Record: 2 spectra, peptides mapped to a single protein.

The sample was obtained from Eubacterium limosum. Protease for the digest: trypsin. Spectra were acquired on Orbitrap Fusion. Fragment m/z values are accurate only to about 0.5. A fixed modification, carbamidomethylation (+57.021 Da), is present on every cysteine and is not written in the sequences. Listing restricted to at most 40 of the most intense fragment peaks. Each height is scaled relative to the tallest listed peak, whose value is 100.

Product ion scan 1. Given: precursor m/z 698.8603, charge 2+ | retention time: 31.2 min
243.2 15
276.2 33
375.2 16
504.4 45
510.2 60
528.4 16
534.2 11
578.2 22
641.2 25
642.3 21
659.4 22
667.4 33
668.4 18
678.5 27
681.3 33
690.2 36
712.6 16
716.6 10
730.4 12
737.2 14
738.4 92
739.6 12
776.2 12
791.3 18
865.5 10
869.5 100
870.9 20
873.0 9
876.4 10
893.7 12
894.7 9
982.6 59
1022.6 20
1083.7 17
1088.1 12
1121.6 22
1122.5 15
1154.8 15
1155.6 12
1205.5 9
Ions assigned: 276.2 (y(2)) | 375.2 (y(3)) | 504.4 (y(4)) | 667.4 (y(5)) | 738.4 (y(6)) | 869.5 (y(7)) | 982.6 (y(8)) | 1083.7 (y(9)) | 243.2 (b(2)) | 528.4 (b(5)) | 659.4 (b(6)) | 730.4 (b(7)) | 1022.6 (b(9)) | 1121.6 (b(10)) | 690.2 (precursor-H2O²⁺) | 668.4 (y(5)+i) | 739.6 (y(6)+i) | 1122.5 (b(10)+i)
Proposed peptide: ELATLMAYEVTR
Conf.: 99%
Other contenders: none found

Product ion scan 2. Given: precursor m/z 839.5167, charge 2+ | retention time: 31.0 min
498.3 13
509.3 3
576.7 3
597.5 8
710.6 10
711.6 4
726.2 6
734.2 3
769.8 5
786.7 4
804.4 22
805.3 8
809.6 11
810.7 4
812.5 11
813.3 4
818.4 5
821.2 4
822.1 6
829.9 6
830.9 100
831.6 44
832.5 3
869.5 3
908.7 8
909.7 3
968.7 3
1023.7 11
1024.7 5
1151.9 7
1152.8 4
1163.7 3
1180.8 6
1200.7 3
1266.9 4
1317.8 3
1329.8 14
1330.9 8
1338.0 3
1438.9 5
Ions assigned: 498.3 (y(4)) | 597.5 (y(5)) | 710.6 (y(6)) | 809.6 (y(7)) | 908.7 (y(8)) | 1023.7 (y(9)) | 1151.9 (y(10)) | 1266.9 (y(11)) | 1338.0 (y(12)) | 726.2 (y(13)²⁺) | 869.5 (b(8)) | 968.7 (b(9)) | 1180.8 (b(11)) | 509.3 (b(5)-H2O) | 1163.7 (b(11)-NH3) | 830.9 (precursor-H2O²⁺) | 711.6 (y(6)+i) | 810.7 (y(7)+i) | 909.7 (y(8)+i) | 1024.7 (y(9)+i)
Proposed peptide: QVLADKDVVIVPILR
Conf.: 99%
Other contenders: none found

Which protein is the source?
Uracil phosphoribosyltransferase (upp, A0AAC9QXS5).

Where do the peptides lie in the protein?
ELATLMAYEVTR (35-46), QVLADKDVVIVPILR (65-79).

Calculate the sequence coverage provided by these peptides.
Coverage 13% (27/209 residues).